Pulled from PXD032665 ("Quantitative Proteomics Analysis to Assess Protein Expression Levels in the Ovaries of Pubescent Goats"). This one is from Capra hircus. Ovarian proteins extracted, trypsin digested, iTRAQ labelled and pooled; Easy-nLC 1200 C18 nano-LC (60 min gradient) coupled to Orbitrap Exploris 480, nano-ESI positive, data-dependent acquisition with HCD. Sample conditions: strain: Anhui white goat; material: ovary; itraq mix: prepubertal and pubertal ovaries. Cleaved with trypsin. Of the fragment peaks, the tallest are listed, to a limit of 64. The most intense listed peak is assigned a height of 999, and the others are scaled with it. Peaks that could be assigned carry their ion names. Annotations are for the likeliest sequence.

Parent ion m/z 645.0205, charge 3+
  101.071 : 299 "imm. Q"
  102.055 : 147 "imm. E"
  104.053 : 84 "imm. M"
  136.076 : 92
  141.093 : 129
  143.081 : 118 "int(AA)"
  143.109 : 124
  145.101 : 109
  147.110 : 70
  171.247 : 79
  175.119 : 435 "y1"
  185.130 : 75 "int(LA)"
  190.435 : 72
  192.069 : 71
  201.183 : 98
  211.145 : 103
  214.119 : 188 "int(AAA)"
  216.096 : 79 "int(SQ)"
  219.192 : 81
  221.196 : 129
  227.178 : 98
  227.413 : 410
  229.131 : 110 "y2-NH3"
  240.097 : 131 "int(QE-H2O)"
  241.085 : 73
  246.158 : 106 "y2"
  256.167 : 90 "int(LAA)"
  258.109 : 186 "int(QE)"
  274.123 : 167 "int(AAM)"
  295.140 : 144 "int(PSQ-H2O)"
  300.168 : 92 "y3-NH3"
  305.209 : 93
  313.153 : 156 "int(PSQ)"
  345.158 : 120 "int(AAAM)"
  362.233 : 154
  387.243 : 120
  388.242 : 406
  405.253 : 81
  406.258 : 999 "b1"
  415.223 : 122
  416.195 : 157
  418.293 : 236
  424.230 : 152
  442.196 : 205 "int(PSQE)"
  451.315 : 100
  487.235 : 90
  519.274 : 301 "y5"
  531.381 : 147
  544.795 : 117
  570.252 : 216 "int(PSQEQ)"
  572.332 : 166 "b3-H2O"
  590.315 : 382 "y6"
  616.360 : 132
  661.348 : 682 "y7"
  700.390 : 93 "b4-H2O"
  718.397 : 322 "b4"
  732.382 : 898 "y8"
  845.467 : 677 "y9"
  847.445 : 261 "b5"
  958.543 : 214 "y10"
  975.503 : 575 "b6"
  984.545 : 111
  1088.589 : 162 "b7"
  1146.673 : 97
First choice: [+304.2054]-TPSQEQLLAAAMAAAR (confidence 0.99)
Modifications: an iTRAQ 8-plex tag on the N-terminus
Precursor mass error: -0.5 ppm
Share of listed intensity explained: 69%
Bonds covered: 11 of 15
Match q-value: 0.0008
Neutral mass: 1932.040 Da
Order not shown by the fragments: P2-Q4, M12-A14